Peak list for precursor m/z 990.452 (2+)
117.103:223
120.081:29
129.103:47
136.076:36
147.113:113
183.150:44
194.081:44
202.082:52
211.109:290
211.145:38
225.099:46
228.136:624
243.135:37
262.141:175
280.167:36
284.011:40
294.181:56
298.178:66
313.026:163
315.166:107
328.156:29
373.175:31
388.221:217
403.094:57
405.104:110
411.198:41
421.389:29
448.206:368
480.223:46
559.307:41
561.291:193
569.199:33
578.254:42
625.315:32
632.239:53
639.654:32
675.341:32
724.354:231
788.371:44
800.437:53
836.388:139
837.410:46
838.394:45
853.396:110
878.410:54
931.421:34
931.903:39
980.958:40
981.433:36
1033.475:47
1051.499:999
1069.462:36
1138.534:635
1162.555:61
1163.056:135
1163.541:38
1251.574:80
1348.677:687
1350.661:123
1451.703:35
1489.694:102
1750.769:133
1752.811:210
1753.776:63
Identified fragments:
1051.499: y9
1348.677: y12
1138.534: y10
448.206: y4
724.354: y6
561.291: y5
262.141: y2
147.113: y1
853.396: y7
298.178: int PLS
202.082: int SN
129.103: y1-H2O
183.150: int PL-CO
211.145: int PL
136.076: imm Y
280.167: int PLS-H2O
373.175: y3-H2O
Shortlist:
#1 [Carbamyl]-VQSNC[Carbamidomethyl]PLSPTEYLGEDK, probability 0.90
Calculated mass: 1978.8942 Da
Protein: von Willebrand factor A domain-containing protein 5A (VWA5A, O00534)
Location: 195-211
Protein's organism: Homo sapiens

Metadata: Material from Homo sapiens was analysed. Proteins were cut into peptides with trypsin. The peptide ions were fragmented by HCD.